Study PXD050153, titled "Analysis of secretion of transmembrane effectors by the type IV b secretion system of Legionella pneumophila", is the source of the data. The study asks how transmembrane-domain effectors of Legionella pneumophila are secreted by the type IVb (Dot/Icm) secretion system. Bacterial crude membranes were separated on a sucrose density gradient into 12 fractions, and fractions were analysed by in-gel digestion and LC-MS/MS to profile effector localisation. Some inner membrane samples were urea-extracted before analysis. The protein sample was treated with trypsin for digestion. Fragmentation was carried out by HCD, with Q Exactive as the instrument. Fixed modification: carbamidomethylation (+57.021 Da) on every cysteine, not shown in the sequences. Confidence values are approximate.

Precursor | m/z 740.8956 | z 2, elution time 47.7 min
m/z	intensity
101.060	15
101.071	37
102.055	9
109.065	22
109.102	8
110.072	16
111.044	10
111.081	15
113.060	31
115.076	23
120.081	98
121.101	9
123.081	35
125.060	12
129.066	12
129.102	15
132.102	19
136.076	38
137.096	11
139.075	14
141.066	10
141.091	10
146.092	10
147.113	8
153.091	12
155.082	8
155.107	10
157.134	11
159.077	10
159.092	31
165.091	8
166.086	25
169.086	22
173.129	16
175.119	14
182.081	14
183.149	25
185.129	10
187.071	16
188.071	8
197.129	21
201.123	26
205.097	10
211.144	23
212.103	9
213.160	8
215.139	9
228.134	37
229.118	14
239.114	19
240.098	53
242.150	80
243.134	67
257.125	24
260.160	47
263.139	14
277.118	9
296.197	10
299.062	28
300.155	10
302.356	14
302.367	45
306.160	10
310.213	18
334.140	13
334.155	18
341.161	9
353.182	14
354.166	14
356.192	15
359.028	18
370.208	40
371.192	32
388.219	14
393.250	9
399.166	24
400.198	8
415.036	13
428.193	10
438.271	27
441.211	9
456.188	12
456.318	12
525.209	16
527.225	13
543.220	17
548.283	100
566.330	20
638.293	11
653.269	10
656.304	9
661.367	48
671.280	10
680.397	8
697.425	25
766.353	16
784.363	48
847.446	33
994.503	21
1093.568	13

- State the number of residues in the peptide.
  Its length is 13 residues.

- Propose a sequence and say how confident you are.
  ISGPWDQPIVQQL - very strong, 99%

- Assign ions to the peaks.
  101.071 is immonium Q, 132.102 is y1, 159.092 is immonium W, 173.129 is a2, 201.123 is b2, 242.150 is y2-H2O, 243.134 is y2-NH3, 260.160 is y2, 370.208 is y3-H2O, 371.192 is y3-NH3, 388.219 is y3, 638.293 is b6-H2O, 656.304 is b6, 680.397 is y6-NH3, 697.425 is y6, 766.353 is b7-H2O, 784.363 is b7, 994.503 is b9, 1093.568 is b10

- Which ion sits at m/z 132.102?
  m/z: 132.102 | Ion: y1 | Description: the last residue (L), charge 1+

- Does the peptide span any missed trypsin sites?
  No missed cleavages.